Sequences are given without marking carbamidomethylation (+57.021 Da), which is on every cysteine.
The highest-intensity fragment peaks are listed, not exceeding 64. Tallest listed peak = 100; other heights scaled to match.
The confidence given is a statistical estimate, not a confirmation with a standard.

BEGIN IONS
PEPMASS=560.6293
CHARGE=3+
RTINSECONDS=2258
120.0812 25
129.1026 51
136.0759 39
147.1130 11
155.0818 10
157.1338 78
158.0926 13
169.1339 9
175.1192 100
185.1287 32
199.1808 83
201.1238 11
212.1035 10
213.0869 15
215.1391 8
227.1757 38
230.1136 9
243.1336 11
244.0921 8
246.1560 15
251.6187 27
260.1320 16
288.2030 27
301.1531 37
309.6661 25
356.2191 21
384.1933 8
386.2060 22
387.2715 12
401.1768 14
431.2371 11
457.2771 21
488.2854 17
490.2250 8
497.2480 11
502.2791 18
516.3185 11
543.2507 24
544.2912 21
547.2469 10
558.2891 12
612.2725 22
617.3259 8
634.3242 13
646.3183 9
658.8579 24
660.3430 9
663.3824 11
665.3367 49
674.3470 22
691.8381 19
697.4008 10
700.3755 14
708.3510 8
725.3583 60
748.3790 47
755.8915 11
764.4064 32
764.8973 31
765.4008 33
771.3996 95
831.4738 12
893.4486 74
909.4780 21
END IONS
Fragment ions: y1 175.1192, y2 288.2030, y4 488.2854, y5 617.3259, y6 674.3470, y7 771.3996, y7 2+ 386.2060, y11 2+ 634.3242, y12 2+ 691.8381, y13 2+ 748.3790, b2 185.1287, b6 697.4008, b8 909.4780, y1-NH3 158.0926, a2 157.1338, int DRQP 497.2480
Best hit: ALLDRQPDPGEAEIR
P(correct): 99%
Elemental formula: C71H118N22O25
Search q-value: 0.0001
Precursor neutral mass: 1678.866 Da
Residues whose order the peaks leave open: A1-L2, R5-Q6, P7-D8, A12-E13
Likely also present: IIEVYAANAR (2+), giving b2 227.1757, y2 246.1560, b3 356.2191, y4 431.2371, y6 665.3367, y7 764.4064, y8 893.4486

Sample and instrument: In terms of species, the sample is from Moorella thermoacetica ATCC 39073. Sample conditions: strain: ATCC 39073; material: spores; treatment: sporulation at 55 °C; medium: meat liver agar; extract: total spore protein extract. The peptides come from proteins digested with trypsin. Mass spectrometer: Exactive Plus. Fragmentation method: HCD.